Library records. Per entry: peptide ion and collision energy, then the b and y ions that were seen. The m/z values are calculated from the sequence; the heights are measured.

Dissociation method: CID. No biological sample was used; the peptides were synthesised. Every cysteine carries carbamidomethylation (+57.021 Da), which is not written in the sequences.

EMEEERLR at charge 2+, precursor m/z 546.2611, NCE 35
917.403 / 15 [b7]
831.432 / 4 [y6]
804.319 / 10 [b6]
702.389 / 4 [y5]
648.218 / 4 [b5]
573.347 / 13 [y4]
519.176 / 6 [b4]
481.740 / 100 [y7++]
444.304 / 22 [y3]
416.220 / 10 [y6++]
402.663 / 3 [b6++]
390.133 / 4 [b3]
351.698 / 34 [y5++]
288.203 / 16 [y2]
287.177 / 29 [y4++]
261.090 / 3 [b2]
175.119 / 15 [y1]

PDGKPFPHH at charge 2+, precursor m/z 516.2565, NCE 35
934.453 / 6 [y8]
876.436 / 66 [b8]
819.426 / 21 [y7]
762.405 / 4 [y6]
739.377 / 6 [b7]
642.325 / 15 [b6]
634.310 / 100 [y5]
495.256 / 33 [b5]
467.730 / 49 [y8++]
438.722 / 34 [b8++]
410.217 / 85 [y7++]
398.203 / 34 [b4]
390.188 / 22 [y3]
381.706 / 1 [y6++]
370.192 / 4 [b7++]
293.136 / 2 [y2]
270.108 / 3 [b3]
269.132 / 2 [y4++]
213.087 / 9 [b2]
199.605 / 4 [b4++]
156.077 / 18 [y1]

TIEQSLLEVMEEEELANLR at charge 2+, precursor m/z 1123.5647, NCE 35
1958.926 / 10 [b17]
1844.883 / 15 [b16]
1774.889 / 19 [y15]
1773.846 / 11 [b15]
1687.857 / 5 [y14]
1660.762 / 13 [b14]
1574.773 / 28 [y13]
1531.720 / 10 [b13]
1461.689 / 49 [y12]
1402.677 / 11 [b12]
1332.646 / 44 [y11]
1273.634 / 14 [b11]
1233.578 / 100 [y10]
1144.592 / 8 [b10]
1102.537 / 63 [y9]
1016.499 / 10 [y17++]
1013.551 / 28 [b9]
973.495 / 45 [y8]
951.977 / 5 [y16++]
914.483 / 14 [b8]
844.452 / 36 [y7]
787.890 / 1 [y13++]
785.440 / 9 [b7]
715.410 / 32 [y6]
672.356 / 6 [b6]
586.367 / 28 [y5]
559.272 / 2 [b5]
473.283 / 44 [y4]
472.240 / 2 [b4]
402.246 / 33 [y3]

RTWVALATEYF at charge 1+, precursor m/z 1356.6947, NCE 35
1191.616 / 32 [b10]
1099.546 / 2 [y9]
1028.552 / 100 [b9]
913.467 / 1 [y8]
899.510 / 9 [b8]
814.398 / 2 [y7]
798.462 / 8 [b7]
727.425 / 5 [b6]
614.341 / 5 [b5]
559.240 / 2 [y4]
543.304 / 4 [b4]